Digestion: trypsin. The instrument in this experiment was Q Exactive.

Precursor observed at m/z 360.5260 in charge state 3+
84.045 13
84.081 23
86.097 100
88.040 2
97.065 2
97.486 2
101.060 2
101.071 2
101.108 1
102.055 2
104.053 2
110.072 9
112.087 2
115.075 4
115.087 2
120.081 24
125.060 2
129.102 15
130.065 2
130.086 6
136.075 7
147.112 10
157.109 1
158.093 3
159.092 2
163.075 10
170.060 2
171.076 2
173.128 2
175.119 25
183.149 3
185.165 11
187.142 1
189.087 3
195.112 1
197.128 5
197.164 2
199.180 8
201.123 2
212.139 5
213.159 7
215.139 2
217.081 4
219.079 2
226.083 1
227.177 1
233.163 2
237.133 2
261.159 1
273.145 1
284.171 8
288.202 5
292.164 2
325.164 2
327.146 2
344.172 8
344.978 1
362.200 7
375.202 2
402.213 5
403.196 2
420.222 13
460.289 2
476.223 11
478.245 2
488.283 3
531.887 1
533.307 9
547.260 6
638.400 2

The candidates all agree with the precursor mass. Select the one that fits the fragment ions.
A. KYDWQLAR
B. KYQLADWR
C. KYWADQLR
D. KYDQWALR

Option B: KYQLADWR. Per candidate, the matched b and y ions number 2 for A, 6 for B, 4 for C and 3 for D.

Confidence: very high, 99%
Ions assigned: 86.097 -> imm. L/I | 175.119 -> y(1)+ | 84.081 -> imm. K-NH3 | 84.045 -> imm. Q-NH3 | 420.222 -> b(3)+ | 476.223 -> y(3)+ | 533.307 -> b(4)+ | 344.172 -> y(2)-NH3+ | 136.075 -> imm. Y | 547.260 -> y(4)+ | 402.213 -> b(3)-H2O+ | 158.093 -> y(1)-NH3+ | 101.071 -> imm. Q | 159.092 -> imm. W | 88.040 -> imm. D | 403.196 -> b(3)-NH3+ | 292.164 -> b(2)+ | 112.087 -> imm. R-NH3 | 157.109 -> y(1)-H2O+ | 101.108 -> a(1)+